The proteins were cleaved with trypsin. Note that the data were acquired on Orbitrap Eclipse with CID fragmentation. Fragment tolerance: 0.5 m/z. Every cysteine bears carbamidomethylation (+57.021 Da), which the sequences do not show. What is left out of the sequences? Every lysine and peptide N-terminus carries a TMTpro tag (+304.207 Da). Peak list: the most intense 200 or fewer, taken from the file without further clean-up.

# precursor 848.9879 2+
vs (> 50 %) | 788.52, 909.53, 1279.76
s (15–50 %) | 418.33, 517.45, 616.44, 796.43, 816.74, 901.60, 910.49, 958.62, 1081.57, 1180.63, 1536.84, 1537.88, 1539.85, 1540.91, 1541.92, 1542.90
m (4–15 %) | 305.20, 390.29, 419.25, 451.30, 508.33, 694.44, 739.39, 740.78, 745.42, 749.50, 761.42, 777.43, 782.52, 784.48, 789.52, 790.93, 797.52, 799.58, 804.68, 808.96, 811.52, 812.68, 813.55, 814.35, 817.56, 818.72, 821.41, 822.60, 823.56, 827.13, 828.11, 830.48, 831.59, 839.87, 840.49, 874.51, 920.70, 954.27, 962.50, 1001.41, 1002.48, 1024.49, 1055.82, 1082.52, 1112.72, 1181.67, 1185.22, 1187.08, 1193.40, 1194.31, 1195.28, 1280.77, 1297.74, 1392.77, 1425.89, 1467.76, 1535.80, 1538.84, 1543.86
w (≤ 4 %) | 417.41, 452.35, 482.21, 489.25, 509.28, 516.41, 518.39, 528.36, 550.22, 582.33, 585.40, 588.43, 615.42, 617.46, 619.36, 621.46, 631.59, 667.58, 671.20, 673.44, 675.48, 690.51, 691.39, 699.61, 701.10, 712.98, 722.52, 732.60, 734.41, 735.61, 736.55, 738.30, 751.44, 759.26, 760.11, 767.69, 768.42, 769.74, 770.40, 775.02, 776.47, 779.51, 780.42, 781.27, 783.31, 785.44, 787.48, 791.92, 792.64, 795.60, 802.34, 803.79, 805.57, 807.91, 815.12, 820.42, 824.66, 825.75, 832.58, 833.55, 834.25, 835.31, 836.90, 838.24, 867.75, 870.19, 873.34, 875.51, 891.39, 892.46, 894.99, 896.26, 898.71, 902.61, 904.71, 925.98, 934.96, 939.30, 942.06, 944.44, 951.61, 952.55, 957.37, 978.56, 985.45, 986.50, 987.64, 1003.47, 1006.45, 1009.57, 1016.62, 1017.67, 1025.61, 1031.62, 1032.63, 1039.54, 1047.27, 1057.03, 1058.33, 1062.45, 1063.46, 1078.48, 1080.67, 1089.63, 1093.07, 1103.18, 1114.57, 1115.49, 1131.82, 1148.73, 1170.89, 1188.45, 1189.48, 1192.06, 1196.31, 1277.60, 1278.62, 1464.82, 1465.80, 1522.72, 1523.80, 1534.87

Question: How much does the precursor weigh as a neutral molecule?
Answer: 1695.961 Da, obtained as 2 × (m/z − 1.00728).

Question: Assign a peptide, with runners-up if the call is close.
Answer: {"LVVGDLGPGGQQPR": "99%"}

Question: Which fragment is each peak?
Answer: 528.36: y4, 585.40: y5, 739.39: y7, 796.43: y8, 909.53: y9, 1024.49: y10, 1081.57: y11, 1180.63: y12, 1279.76: y13, 418.33: b1, 517.45: b2, 616.44: b3, 673.44: b4, 788.52: b5, 901.60: b6, 958.62: b7, 1112.72: b9, 1297.74: b11, 1425.89: b12, 390.29: a1, 588.43: a3, 839.87: precursor-H2O^2, 419.25: b1+i, 518.39: b2+i, 617.46: b3+i, 789.52: b5+i, 797.52: y8+i, 902.61: b6+i, 910.49: y9+i, 1025.61: y10+i, 1082.52: y11+i, 1181.67: y12+i

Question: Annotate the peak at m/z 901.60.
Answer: At m/z 901.60: b6, corresponding to the first 6 residues (LVVGDL), charge 1+.